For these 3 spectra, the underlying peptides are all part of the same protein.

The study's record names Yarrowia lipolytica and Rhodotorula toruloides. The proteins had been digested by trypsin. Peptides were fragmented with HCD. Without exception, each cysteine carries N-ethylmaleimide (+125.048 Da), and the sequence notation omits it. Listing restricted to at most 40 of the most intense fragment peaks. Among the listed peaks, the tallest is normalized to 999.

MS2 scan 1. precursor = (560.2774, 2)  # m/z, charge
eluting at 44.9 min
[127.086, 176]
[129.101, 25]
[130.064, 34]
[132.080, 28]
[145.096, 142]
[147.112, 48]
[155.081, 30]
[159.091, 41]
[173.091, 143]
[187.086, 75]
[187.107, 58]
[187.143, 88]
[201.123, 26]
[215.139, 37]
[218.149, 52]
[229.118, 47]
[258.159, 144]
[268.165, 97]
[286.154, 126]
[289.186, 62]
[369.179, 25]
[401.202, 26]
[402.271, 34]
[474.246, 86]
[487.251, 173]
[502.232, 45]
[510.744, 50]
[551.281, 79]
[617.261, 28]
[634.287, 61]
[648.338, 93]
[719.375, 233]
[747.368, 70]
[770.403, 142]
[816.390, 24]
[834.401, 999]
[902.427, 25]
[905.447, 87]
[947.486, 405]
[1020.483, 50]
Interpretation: VWSLM(ox)PNEK
Estimated confidence: 99%
Also possible: none
Annotation:
m/z 834.401: y7
m/z 487.251: y4
m/z 258.159: a2
m/z 770.403: y7-CH4SO
m/z 286.154: b2
m/z 747.368: y6
m/z 634.287: y5
m/z 510.744: y8++
m/z 1020.483: y8
m/z 147.112: y1
m/z 502.232: y8-NH3++
m/z 159.091: imm W
m/z 617.261: y5-NH3
m/z 201.123: int. SL
m/z 129.101: y1-H2O
m/z 816.390: y7-H2O

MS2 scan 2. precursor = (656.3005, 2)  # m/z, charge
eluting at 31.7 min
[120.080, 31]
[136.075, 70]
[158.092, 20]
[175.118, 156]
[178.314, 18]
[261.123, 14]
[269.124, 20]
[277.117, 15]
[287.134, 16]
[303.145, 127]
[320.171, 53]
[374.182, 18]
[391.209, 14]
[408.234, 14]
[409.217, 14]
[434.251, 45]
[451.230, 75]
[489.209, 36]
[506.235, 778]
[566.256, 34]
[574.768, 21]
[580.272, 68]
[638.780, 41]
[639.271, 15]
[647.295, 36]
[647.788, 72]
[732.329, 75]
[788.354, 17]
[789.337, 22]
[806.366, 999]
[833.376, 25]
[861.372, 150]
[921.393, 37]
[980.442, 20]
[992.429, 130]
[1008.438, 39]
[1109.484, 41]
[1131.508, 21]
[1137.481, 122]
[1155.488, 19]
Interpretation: YRADPEEFER
Estimated confidence: 99%
Also possible: none
Annotation:
m/z 806.366: y6
m/z 506.235: b4
m/z 175.118: y1
m/z 861.372: b7
m/z 992.429: y8
m/z 303.145: b2-NH3
m/z 1137.481: b9
m/z 732.329: b6
m/z 451.230: y3
m/z 647.788: precursor-NH3++
m/z 136.075: imm Y
m/z 580.272: y4
m/z 320.171: b2
m/z 1109.484: a9
m/z 1008.438: b8
m/z 921.393: y7
m/z 647.295: precursor-H2O++
m/z 489.209: b4-NH3
m/z 566.256: y9-NH3++
m/z 120.080: imm F
m/z 833.376: a7
m/z 789.337: y6-NH3
m/z 574.768: y9++
m/z 1131.508: y9-NH3
m/z 158.092: y1-NH3
m/z 980.442: a8
m/z 374.182: b3-NH3
m/z 788.354: y6-H2O
m/z 287.134: y2-NH3
m/z 277.117: int. EF
m/z 391.209: b3

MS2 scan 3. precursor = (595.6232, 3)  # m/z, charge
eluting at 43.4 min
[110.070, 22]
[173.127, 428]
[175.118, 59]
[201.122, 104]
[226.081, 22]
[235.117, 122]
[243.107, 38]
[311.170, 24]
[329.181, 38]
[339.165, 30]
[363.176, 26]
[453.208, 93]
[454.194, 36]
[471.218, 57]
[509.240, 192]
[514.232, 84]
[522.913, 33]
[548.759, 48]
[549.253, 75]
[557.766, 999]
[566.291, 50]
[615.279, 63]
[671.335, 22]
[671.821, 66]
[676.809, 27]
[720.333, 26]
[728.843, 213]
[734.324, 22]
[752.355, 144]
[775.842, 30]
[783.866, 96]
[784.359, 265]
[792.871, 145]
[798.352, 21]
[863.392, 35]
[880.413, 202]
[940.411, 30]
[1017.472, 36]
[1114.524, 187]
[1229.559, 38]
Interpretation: SLQNLDPHQGEYIDR
Estimated confidence: 98%
Also possible: none
Annotation:
m/z 557.766: y9++
m/z 173.127: a2
m/z 784.359: y13-NH3++
m/z 728.843: y12++
m/z 880.413: y7
m/z 509.240: y8++
m/z 1114.524: y9
m/z 792.871: y13++
m/z 752.355: y6
m/z 235.117: int. PH
m/z 201.122: b2
m/z 783.866: y13-H2O++
m/z 549.253: y9-NH3++
m/z 671.821: y11++
m/z 615.279: y10++
m/z 175.118: y1
m/z 471.218: int. QNLD
m/z 566.291: y4
m/z 548.759: y9-H2O++
m/z 1229.559: y10
m/z 329.181: b3
m/z 243.107: int. QN
m/z 1017.472: y8
m/z 863.392: y7-NH3
m/z 339.165: y5-H2O++
m/z 363.176: int. PHQ
m/z 720.333: y12-NH3++
m/z 311.170: b3-H2O
m/z 110.070: imm H
m/z 671.335: b6

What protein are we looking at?
Eukaryotic translation initiation factor 3 subunit C (NIP1, A0A511KBN6, Rhodotorula toruloides).

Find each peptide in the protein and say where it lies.
YRADPEEFER (240-249), SLQNLDPHQGEYIDR (439-453), VWSLMPNEK (749-757).

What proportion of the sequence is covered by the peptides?
Coverage 4% (34/945 residues).